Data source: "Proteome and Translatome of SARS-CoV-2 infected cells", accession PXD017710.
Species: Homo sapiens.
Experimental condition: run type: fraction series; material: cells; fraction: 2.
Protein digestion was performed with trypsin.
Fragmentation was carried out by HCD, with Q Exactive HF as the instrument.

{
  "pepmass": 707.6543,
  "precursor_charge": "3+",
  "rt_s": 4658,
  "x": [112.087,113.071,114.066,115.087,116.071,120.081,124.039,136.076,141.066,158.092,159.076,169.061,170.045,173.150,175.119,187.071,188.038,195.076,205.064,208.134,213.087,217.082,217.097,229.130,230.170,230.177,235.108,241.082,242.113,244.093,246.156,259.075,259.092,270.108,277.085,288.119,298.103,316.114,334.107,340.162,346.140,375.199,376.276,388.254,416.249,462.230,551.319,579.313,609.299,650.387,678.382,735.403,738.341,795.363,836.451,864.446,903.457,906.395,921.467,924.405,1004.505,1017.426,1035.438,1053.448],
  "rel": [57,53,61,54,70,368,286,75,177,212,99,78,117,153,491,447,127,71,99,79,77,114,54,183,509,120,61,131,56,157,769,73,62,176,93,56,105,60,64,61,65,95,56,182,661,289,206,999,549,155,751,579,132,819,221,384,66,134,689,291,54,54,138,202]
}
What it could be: {"(tmt)-WYVGEGM(ox)EEGEFSEAR": "high"}
Modifications: a TMT 6/10/11-plex tag on the N-terminus and oxidation on M7; Monoisotopic mass: 2119.9360 Da; Mass error: +2.4 ppm; Matched intensity: 88%; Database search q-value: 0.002; Observed mass: 2119.941 Da
Ion assignments:
ion	m/z
y1	175.119
y2	246.156
y3	375.199
y4	462.230
y5	609.299
y6	738.341
y7	795.363
y8	924.405
y9	1053.448
b1	416.249
b2	579.313
b3	678.382
b4	735.403
b5	864.446
b6	921.467
y1-NH3	158.092
y2-NH3	229.130
y8-H2O	906.395
y9-H2O	1035.438
b6-H2O	903.457
b7-CH4SO	1004.505
a1	388.254
a2	551.319
a3	650.387
a5	836.451
internal-GE-CO	159.076
internal-GE-H2O	169.061
internal-GE	187.071
internal-GM(ox)	205.064
internal-SE	217.082
internal-FS-H2O	217.097
internal-FS	235.108
internal-EE-H2O	241.082
internal-GEG	244.093
internal-M(ox)E-H2O	259.075
internal-EE	259.092
internal-SEA-H2O	270.108
internal-M(ox)E	277.085
internal-SEA	288.119
internal-EEG-H2O	298.103
internal-EEG	316.114
internal-EGM(ox)	334.107
imm. R-NH3	112.087
imm. F	120.081
imm. Y	136.076
whole tag	230.170